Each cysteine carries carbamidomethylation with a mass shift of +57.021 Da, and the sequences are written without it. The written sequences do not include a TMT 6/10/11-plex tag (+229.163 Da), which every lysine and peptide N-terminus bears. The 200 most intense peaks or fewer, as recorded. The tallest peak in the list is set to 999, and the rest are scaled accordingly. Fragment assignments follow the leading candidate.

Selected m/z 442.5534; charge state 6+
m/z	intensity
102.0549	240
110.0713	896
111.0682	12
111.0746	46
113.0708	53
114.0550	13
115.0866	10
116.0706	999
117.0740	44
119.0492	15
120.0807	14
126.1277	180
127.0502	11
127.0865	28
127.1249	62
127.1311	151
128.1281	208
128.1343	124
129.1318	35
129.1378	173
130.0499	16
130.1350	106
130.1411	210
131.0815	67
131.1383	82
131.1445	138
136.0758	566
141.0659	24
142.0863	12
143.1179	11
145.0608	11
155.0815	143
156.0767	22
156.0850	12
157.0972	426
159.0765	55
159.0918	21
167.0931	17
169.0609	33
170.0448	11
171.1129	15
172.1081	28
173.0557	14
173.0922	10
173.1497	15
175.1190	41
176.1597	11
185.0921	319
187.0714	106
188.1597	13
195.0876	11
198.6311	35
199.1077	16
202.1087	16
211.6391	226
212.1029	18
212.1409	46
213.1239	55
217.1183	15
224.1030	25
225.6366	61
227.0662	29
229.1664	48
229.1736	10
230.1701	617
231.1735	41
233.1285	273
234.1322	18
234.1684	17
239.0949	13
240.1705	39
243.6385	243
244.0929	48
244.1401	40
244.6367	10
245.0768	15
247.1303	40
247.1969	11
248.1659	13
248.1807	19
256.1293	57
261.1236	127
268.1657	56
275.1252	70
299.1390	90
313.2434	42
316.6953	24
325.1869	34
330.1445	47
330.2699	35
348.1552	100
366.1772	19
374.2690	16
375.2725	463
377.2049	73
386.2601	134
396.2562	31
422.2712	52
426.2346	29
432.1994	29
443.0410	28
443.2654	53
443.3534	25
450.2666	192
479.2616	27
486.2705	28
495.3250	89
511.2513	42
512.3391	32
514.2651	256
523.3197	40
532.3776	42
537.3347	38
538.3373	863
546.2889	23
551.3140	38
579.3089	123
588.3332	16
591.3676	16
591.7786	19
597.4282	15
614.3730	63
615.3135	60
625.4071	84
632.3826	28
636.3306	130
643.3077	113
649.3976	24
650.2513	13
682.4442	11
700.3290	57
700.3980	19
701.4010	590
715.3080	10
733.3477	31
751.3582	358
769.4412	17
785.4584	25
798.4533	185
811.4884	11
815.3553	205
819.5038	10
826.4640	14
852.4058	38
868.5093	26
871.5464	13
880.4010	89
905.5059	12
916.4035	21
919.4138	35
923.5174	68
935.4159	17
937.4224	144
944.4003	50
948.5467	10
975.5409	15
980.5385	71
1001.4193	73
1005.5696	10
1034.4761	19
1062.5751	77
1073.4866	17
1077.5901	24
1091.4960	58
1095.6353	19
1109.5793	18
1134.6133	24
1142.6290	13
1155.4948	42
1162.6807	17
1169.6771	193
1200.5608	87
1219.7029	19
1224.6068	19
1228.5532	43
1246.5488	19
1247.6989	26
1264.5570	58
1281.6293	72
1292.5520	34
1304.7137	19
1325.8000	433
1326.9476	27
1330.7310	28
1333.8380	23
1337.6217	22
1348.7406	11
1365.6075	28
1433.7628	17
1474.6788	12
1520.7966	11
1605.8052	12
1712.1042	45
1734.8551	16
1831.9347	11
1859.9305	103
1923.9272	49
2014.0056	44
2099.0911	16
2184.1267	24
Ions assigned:
ion	m/z
imm E	102.0549
imm H	110.0713
imm H 13C	111.0746
y1	116.0706
y1 13C	117.0740
tag reporter	126.1277
tag reporter	127.1249
tag reporter	127.1311
tag reporter	128.1281
tag reporter	128.1343
tag reporter	129.1318
tag reporter	129.1378
tag reporter	130.1350
tag reporter	130.1411
tag reporter	131.1383
tag reporter	131.1445
y2-H2O	199.1077
int(GPG)	212.1029
y2	217.1183
intact tag	230.1701
intact tag 13C	231.1735
int(GEG)	244.0929
y3-H2O	256.1293
int(PGL)	268.1657
int(PGLG)	325.1869
b1	377.2049
b2-CH4SO	450.2666
a2	486.2705
int(PGLGEG)	511.2513
int(KPG)	512.3391
b2	514.2651
b3-CH4SO	579.3089
a3	615.3135
int(HHK)	632.3826
b4-CH4SO	636.3306
b3	643.3077
int(HKPG)	649.3976
b4	700.3290
b11++	715.3080
b5-CH4SO	751.3582
int(HHHK)	769.4412
b5	815.3553
b6-CH4SO	880.4010
a6	916.4035
int(PGHHHK)	923.5174
b7-CH4SO	937.4224
b6	944.4003
b7	1001.4193
b8-CH4SO	1034.4761
b9-CH4SO	1091.4960
b9	1155.4948
b10-CH4SO	1228.5532
a10	1264.5570
b10	1292.5520
b11-CH4SO	1365.6075
b13-CH4SO	1859.9305
b13	1923.9272
b15-CH4SO	2014.0056
Possible identities:
#1 M(+15.99)HEGDEGPGHHHKPGLGEGTP 99%
Mods: oxidation on M1
Chemical formula: C107[13C]8H174N32[15N]2O36S
Monoisotopic mass: 2649.2760 Da
Precursor mass error: +0.3 ppm
Cleavages seen: 13 of 20
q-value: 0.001
Source protein: Protein S100-A9 (S100A9, P06702)
Taxon: Homo sapiens

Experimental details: Sampled organism(s): Homo sapiens. Sample details: material: esophageal biopsy; multiplexed: Barrett's esophagus, paired adjacent normal and non-Barrett's control biopsies. The sample was digested using trypsin. Acquisition instrument: Q Exactive HF-X. The software merged each recognised isotope cluster into one peak at charge 1.